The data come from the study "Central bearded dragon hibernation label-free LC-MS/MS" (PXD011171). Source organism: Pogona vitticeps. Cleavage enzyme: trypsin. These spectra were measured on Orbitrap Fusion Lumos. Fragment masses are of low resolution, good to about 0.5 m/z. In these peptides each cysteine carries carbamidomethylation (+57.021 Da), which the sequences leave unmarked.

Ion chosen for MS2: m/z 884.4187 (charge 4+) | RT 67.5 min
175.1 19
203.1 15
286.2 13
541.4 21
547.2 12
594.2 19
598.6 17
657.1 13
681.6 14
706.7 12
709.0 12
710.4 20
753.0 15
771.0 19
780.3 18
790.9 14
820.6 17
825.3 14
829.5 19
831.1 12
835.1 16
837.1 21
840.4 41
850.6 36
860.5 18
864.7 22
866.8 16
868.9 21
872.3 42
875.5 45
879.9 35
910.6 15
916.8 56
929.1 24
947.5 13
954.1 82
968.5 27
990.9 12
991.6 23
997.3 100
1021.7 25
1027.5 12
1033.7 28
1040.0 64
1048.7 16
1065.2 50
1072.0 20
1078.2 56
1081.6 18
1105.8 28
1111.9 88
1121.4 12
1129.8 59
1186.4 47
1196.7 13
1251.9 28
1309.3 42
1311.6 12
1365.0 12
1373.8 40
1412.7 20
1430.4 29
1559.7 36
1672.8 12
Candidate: TTTNEELEDMLESGKLAIFTDDIKMDSQMTK
Match confidence: confident
Calculated mass: 3533.6463 Da
Precursor mass error: -0.2 ppm
Explained intensity: 67%
Backbone bonds with an ion: 23 of 30
Organism: Pogona vitticeps
Observed mass: 3533.646 Da
Order not shown by the fragments: G14-K15, M25-D26, S27-K31
Matched peaks:
594.2	y5
840.4	y7
968.5	y8
1081.6	y9
541.4	y9^2
1196.7	y10
1311.6	y11
1412.7	y12
1559.7	y13
1672.8	y14
837.1	y14^2
872.3	y15^2
929.1	y16^2
1021.7	y18^2
681.6	y18^3
1065.2	y19^2
710.4	y19^3
1129.8	y20^2
1186.4	y21^2
1251.9	y22^2
835.1	y22^3
1309.3	y23^2
1373.8	y24^2
1430.4	y25^2
954.1	y25^3
997.3	y26^3
1040.0	y27^3
1078.2	y28^3
1111.9	y29^3
203.1	b2
547.2	b5
286.2	b3-18
831.1	b15-18^2
175.1	a2
879.9	precursor-18^4